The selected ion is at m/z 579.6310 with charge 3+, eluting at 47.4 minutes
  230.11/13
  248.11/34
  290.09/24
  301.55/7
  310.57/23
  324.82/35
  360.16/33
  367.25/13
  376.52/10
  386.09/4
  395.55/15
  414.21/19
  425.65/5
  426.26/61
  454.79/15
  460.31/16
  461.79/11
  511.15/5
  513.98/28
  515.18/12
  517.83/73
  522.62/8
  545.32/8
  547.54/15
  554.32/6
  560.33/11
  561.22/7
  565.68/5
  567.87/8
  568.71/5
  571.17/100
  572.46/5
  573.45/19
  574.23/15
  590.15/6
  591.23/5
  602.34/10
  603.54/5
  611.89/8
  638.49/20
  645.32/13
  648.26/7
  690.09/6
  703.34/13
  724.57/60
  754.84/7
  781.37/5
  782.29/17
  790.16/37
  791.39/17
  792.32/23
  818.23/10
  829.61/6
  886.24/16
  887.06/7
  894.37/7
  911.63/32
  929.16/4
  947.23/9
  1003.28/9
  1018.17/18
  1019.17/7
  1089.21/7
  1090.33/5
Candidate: [+229.1629]-AIPHAAEDIQGDDR (0.99)
Modified residues: a TMT 6/10/11-plex tag on the N-terminus
Precursor error: +1.1 ppm
Fragment ions: 290.09 (y2) | 324.82 (b4^2+) | 360.16 (b5^2+) | 386.09 (a2) | 395.55 (b6^2+) | 414.21 (b2) | 460.31 (b7^2+) | 511.15 (b3) | 517.83 (b8^2+) | 545.32 (y10^2+) | 590.15 (y5) | 638.49 (b10^2+) | 648.26 (b4) | 703.34 (y6) | 724.57 (b12^2+) | 782.29 (b13^2+) | 790.16 (b6) | 818.23 (y7) | 947.23 (y8) | 1018.17 (y9) | 1019.17 (y9 M+1) | 1089.21 (y10) | 1090.33 (y10 M+1)

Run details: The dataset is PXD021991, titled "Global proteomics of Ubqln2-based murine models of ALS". Species listed for the study: Homo sapiens and Mus musculus. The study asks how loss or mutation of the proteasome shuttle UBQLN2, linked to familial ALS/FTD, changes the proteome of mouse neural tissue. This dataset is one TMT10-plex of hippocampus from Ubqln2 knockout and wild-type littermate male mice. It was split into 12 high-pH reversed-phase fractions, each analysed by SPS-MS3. Sample details: material: hippocampus; tmt channels: Ubqln2 knockout and wild type littermates mixed; method: TMT10-plex SPS-MS3, Orbitrap Fusion; fraction: 7. Proteins were digested with trypsin. Fragmentation was done with CID. Fragments were measured at unit resolution, so match them within 0.5 m/z.